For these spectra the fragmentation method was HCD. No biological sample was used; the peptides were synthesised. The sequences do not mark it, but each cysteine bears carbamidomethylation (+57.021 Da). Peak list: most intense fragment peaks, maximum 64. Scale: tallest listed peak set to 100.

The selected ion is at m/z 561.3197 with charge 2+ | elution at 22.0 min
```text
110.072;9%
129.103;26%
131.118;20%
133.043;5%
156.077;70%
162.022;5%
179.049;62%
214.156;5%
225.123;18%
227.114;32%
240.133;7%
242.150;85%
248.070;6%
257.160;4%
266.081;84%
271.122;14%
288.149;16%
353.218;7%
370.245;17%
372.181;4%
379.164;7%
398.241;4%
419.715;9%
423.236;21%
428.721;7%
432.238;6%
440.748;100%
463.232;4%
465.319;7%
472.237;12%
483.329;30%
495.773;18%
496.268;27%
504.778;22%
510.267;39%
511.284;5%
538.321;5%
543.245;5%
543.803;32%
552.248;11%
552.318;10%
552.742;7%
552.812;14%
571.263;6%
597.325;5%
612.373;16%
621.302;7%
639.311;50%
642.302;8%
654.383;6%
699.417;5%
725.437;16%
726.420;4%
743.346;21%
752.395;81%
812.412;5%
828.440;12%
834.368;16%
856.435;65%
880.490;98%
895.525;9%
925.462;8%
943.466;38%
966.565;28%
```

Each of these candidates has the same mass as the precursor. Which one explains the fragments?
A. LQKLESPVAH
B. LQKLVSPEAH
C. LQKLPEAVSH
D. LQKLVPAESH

A (LQKLESPVAH). Matches (b and y ions) = 15 for A, 12 for B, 10 for C and 10 for D.

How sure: firm, 99%
Annotation:
immonium H: 110.07
y1: 156.08
a2: 214.16
b2-NH3: 225.12
y2: 227.11
b2: 242.15
int(QK): 257.16
b3-NH3: 353.22
b3: 370.25
y4: 423.24
y8-NH3^2+: 432.24
y8^2+: 440.75
b4-H2O: 465.32
b4: 483.33
y9-H2O^2+: 495.77
y9-NH3^2+: 496.27
y9^2+: 504.78
y5: 510.27
prec-H2O^2+: 552.32
prec-NH3^2+: 552.81
b5: 612.37
y6-H2O: 621.30
y6: 639.31
y7: 752.40
y8: 880.49
b8: 895.53
b9: 966.57